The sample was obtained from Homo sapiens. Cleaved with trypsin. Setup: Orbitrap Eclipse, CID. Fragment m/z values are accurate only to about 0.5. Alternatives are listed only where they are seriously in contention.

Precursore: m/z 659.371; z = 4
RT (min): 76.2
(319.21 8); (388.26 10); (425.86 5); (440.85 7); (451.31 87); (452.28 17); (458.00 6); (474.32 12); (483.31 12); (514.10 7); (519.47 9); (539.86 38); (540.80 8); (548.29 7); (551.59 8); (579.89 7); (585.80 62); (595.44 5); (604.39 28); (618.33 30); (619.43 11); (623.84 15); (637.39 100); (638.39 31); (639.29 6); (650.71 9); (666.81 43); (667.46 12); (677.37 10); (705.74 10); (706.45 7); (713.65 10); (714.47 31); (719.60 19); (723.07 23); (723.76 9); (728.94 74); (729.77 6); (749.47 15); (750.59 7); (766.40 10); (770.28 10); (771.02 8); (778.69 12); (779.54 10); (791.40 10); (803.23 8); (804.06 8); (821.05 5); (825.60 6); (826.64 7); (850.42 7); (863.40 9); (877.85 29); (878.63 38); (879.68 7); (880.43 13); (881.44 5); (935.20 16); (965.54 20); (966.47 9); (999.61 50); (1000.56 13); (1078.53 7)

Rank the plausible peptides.
[+304.2071]-LTVMTDLEDK[+304.2071]NEWK[+304.2071]
ID confidence: very high

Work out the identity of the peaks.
{"637.39": "y2", "451.31": "y1", "999.61": "b12^2", "539.86": "b7^2", "638.39": "y2 iso1", "714.47": "y6^2", "618.33": "b3", "877.85": "b10^2", "604.39": "b8^2", "965.54": "b6", "452.28": "y1 iso1", "935.20": "b11^2", "749.47": "b4", "880.43": "y4", "619.43": "b3 iso1", "766.40": "y3", "966.47": "b6 iso1", "863.40": "y4-NH3", "319.21": "y2^2", "440.85": "y4^2", "750.59": "b4 iso1", "850.42": "b5", "1078.53": "b7", "826.64": "y8-H2O^2", "881.44": "y4 iso1", "595.44": "b8-H2O^2"}

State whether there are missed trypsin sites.
Yes: after K10 (1 in all).

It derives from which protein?
Vesicular integral-membrane protein VIP36 (LMAN2, Q12907), residues 224 to 237.